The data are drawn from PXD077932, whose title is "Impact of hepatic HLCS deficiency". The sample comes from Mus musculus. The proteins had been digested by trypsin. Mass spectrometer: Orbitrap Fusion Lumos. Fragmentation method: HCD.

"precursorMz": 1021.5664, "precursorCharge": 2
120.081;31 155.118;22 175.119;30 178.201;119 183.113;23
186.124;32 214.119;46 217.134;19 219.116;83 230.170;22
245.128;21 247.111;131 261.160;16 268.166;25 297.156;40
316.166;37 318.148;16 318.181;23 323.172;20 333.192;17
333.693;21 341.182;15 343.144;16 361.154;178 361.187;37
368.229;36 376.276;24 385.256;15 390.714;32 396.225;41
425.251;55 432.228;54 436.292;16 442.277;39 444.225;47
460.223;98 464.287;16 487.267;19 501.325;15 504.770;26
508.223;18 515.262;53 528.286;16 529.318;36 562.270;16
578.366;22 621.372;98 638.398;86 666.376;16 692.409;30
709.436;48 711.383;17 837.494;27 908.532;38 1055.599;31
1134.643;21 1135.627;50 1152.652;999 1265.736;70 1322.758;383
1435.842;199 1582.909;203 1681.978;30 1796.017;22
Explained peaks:
175.119: y1
385.256: y3
442.277: y4
638.398: y6
709.436: y7
837.494: y8
908.532: y9
1055.599: y10
1152.652: y11
1265.736: y12
1322.758: y13
1435.842: y14
1582.909: y15
1681.978: y16
1796.017: y17
247.111: b2
361.154: b3
460.223: b4
368.229: y3-NH3
425.251: y4-NH3
621.372: y6-NH3
692.409: y7-NH3
1135.627: y11-NH3
183.113: b2-CH4SO
297.156: b3-CH4SO
343.144: b3-H2O
396.225: b4-CH4SO
219.116: a2
432.228: a4
186.124: VN-CO internal
214.119: VN internal
217.134: PF-CO internal
245.128: PF internal
261.160: FL internal
268.166: GIP internal
316.166: PFA internal
318.181: FLG internal
361.187: NVF internal
444.225: PFAQ internal
464.287: PVGPL internal
515.262: PFAQA internal
120.081: F immonium
ID: M(ox)VNVFLGIPFAQAPVGPLR
Assignment confidence: very high
Mods: oxidation on M1; Elemental formula: C96H152N24O23S; Bonds covered: 15 of 18; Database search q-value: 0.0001; Organism: Mus musculus; Observed mass: 2041.118 Da